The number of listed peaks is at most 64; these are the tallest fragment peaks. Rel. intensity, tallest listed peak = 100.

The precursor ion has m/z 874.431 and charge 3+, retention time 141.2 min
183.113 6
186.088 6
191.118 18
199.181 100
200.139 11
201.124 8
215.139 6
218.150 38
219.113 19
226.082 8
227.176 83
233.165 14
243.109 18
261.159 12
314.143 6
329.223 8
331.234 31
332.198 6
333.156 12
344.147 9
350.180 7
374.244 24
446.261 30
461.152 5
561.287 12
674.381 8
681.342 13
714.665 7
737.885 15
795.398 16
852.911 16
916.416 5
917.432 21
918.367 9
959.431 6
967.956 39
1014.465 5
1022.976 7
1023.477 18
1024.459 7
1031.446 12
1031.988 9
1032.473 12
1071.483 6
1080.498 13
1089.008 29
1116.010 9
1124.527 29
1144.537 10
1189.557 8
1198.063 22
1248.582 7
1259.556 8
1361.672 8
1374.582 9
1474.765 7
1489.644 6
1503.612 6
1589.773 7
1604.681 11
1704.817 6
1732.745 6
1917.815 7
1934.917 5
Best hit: LLFANQTEDDILC[+57.0215]RQ[+0.9840]ELDDLAK 0.95
Modifications: carbamidomethylation on C13 and deamidation on Q15; Share of listed intensity explained: 82%; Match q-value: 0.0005; Source protein: NADH-cytochrome b5 reductase (hpo-19, O16521); Taxon: Caenorhabditis elegans; Observed mass: 2620.271 Da
Marked peaks: 186.088 -> int. AN | 191.118 -> int. FA-28 | 199.181 -> a2 | 200.139 -> y2-18 | 201.124 -> y2-17 | 218.150 -> y2 | 219.113 -> int. FA | 227.176 -> b2 | 233.165 -> int. LF-28 | 243.109 -> int. NQ | 261.159 -> int. LF | 331.234 -> y3 | 332.198 -> int. LFA | 333.156 -> int. FAN | 344.147 -> int. DDI | 374.244 -> b3 | 446.261 -> y4 | 461.152 -> int. TEDD | 561.287 -> y5 | 674.381 -> y6 | 681.342 -> y11^2 | 737.885 -> y12^2 | 795.398 -> y13^2 | 852.911 -> y14^2 | 917.432 -> y15^2 | 959.431 -> y16-17^2 | 967.956 -> y16^2 | 1022.976 -> y17-18^2 | 1023.477 -> y17-17^2 | 1031.988 -> y17^2 | 1080.498 -> y18-17^2 | 1089.008 -> y18^2 | 1116.010 -> y19-17^2 | 1124.527 -> y19^2 | 1189.557 -> y20-17^2 | 1198.063 -> y20^2 | 1248.582 -> y10 | 1361.672 -> y11 | 1474.765 -> y12 | 1589.773 -> y13 | 1704.817 -> y14 | 1934.917 -> y16

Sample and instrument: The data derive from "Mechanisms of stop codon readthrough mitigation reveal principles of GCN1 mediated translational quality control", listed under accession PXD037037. Species in the dataset: Caenorhabditis elegans and Homo sapiens. Protein digestion was performed with trypsin. Acquisition: HCD on Q Exactive HF.